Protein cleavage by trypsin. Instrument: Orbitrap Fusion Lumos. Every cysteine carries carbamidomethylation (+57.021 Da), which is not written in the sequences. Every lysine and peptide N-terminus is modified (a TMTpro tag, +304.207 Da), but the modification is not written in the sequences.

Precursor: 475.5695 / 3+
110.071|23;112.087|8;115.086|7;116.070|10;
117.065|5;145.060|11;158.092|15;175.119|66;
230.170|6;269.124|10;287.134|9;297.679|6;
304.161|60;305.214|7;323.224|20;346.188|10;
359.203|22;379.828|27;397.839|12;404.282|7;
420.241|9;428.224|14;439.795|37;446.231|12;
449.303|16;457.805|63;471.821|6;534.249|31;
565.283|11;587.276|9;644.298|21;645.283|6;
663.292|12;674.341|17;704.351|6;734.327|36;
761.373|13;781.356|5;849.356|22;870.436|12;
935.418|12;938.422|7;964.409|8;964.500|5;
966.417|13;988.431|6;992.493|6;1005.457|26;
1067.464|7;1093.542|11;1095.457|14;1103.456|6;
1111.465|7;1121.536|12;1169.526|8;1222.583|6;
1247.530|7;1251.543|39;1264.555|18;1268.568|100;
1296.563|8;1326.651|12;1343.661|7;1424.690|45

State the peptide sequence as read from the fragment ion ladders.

Given a precursor m/z of 475.5695 and a charge of 3+, the neutral mass equals 1423.687 Da.

The y ladder begins at 19.018 (water plus a proton) and is read from the C-terminus:
y1 175.119: +156.101 = R
y2 304.161: +129.042 = E
y4 534.249: +230.088 = a gap consistent with E + T
y5 663.292: +129.043 = E
y6 734.327: +71.035 = A
y7 849.356: +115.029 = D
y8 1005.457: +156.101 = R
Taking the last y ion from MH+ leaves 419.24 = D with the terminal +304.21

We read the b series from the N-terminus, starting from a proton (1.007):
b1 420.241: +419.234 = D with the terminal +304.21
b? 992.493: +572.252 = an unassigned stretch
b? 1121.536: +129.043 = E
From the final b ion to the whole peptide (MH+ minus water): 285.15 = a gap consistent with E + R, or V + W

b 992.493 plus y 534.249 differs from the neutral mass plus two protons by 101.04 = T

Sequence matched: DRDAETEER (theoretical mass 1423.686 Da).

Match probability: 99%
Fragment ions: 175.12 = y_1 | 304.16 = y_2 | 534.25 = y_4 | 663.29 = y_5 | 734.33 = y_6 | 849.36 = y_7 | 1005.46 = y_8 | 420.24 = b_1 | 346.19 = b_3++ | 446.23 = b_5++ | 992.49 = b_6 | 1121.54 = b_7 | 158.09 = y_1-NH3 | 287.13 = y_2-NH3 | 645.28 = y_5-H2O | 988.43 = y_8-NH3 | 674.34 = b_3-NH3 | 964.50 = a_6 | 1093.54 = a_7 | 1424.69 = prec | 112.09 = imm. R-NH3 | 305.21 = cleaved tag